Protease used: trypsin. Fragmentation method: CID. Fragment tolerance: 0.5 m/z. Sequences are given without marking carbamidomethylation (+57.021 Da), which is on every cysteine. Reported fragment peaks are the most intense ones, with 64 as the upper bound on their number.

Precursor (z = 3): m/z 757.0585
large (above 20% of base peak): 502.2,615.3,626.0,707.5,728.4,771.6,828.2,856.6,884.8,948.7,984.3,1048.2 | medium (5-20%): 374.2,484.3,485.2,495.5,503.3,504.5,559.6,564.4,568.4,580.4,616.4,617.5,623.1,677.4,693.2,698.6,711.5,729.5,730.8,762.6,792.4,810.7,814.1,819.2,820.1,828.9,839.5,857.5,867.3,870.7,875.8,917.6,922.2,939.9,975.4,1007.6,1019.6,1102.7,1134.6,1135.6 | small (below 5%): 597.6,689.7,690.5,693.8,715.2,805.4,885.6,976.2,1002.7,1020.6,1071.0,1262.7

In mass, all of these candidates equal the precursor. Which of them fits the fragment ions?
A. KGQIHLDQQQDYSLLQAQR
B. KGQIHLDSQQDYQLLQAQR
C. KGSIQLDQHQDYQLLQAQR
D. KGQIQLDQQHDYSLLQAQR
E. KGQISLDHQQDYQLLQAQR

The answer is B, KGQIHLDSQQDYQLLQAQR.

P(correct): 0.99
Assignments: b(14)^2 828.2 | b(15)^2 884.8 | y(5) 615.3 | y(6) 728.4 | b(12)^2 707.5 | b(16)^2 948.7 | y(4) 502.2 | b(11)^2 626.0 | y(7) 856.6 | b(13)^2 771.6 | b(17)^2 984.3 | b(18)^2 1048.2 | y(8) 1019.6 | y(5) iso1 616.4 | y(3) 374.2 | b(10)^2 568.4 | y(15)^2 922.2 | y(7) iso1 857.5 | y(6) iso1 729.5 | y(9) 1134.6 | b(9)-H2O^2 495.5 | b(6) 677.4 | b(7) 792.4 | b(9) 1007.6 | y(4) iso1 503.3 | b(5) 564.4 | y(6)-NH3 711.5 | y(4)-NH3 485.2 | y(4)-H2O 484.3 | y(7)-NH3 839.5 | y(10) 1262.7 | y(8) iso1 1020.6 | y(18)^2 1071.0